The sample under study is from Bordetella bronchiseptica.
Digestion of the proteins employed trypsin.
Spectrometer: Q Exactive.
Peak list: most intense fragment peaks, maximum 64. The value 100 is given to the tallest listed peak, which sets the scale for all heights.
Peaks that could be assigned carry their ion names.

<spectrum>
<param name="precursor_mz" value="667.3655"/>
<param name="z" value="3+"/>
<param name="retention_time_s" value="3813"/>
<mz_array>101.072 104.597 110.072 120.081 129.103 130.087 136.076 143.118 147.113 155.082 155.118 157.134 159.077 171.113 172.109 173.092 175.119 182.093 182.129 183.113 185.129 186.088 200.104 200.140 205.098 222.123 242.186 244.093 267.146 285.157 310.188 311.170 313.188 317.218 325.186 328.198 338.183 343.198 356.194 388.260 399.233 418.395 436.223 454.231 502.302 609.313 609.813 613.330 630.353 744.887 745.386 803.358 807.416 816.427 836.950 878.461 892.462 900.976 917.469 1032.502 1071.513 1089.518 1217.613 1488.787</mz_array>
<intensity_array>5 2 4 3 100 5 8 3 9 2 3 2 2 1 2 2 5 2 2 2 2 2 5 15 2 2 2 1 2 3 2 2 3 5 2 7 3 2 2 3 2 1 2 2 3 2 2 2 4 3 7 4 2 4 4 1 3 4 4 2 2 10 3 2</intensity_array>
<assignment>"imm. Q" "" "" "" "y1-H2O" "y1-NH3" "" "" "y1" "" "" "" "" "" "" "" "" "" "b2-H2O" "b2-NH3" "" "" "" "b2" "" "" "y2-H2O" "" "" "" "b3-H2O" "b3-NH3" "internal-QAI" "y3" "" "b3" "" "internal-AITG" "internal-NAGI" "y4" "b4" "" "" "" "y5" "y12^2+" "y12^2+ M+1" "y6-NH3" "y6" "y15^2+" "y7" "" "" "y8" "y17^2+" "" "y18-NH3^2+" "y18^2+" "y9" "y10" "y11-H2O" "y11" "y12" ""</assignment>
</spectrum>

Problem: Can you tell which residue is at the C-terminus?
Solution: K, that is, lysine.

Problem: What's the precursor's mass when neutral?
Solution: First m/z − 1.00728, then × 3: 1999.075 Da.

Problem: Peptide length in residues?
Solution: 20 residues in total.

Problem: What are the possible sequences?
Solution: AKQAITGLKGDTADQNAGIK
Reliability: 0.99

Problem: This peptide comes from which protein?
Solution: Chaperonin GroEL (groEL, Q7WNS4), residues 422 to 441.

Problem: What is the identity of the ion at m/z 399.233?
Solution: Peak at m/z 399.233, assigned b4: the first 4 residues (AKQA), charge 1+.